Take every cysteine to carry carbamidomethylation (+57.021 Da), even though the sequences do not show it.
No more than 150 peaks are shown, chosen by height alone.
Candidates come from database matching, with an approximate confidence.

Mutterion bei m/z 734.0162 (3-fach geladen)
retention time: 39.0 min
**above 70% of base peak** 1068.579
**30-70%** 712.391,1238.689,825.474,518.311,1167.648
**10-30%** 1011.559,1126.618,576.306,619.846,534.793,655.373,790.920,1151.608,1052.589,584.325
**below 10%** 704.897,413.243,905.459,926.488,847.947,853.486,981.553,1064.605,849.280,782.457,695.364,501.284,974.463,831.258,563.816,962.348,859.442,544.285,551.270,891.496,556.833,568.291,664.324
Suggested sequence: YM(ox)NM(ox)FDAQVLHFLTYFK
Confidence in the match: 0.60
Observed mass: 2199.027 Da
Peak labels: y8 = 1068.579, y9 = 1167.648, y8(2+) = 534.793, y9(2+) = 584.325

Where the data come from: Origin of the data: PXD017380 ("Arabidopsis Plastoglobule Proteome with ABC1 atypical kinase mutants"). In terms of species, the sample is from Arabidopsis thaliana. Conditions of this sample: strain: Col-0; time: 2.5 weeks growth; medium: soil, 16 hour photoperiod. Digestion protease: trypsin. MS used: Q Exactive.